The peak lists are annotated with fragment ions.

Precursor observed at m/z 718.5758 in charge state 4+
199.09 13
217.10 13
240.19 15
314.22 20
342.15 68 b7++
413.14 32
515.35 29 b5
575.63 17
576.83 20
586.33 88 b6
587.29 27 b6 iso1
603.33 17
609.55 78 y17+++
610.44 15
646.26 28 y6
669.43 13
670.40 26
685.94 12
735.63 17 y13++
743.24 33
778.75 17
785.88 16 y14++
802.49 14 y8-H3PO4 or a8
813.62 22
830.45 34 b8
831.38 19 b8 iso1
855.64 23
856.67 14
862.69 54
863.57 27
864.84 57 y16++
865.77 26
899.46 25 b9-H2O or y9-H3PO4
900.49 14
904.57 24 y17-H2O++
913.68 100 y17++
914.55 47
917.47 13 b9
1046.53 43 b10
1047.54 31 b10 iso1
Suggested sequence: RGEGDAPFSEPGTTSTQRPSS(ph)PETATK
Certainty: 70%
Close rivals: RGEGDAPFSEPGTTSTQRPS(ph)SPETATK, 10%; RGEGDAPFSEPGTTS(ph)TQRPSSPETATK, 5%; RGEGDAPFSEPGTTST(ph)QRPSSPETATK, 5%
Too few site-determining ions to place the modification firmly.
Source protein: Serine/arginine repetitive matrix protein 2 (SRRM2, Q9UQ35); Taxon: Homo sapiens; Observed mass: 2870.274 Da

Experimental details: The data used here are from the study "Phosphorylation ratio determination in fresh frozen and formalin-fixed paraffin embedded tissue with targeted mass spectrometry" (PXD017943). The origin of the sample is Homo sapiens. Recorded on Orbitrap Fusion Lumos. The fragment scans are low resolution (about ±0.5 m/z).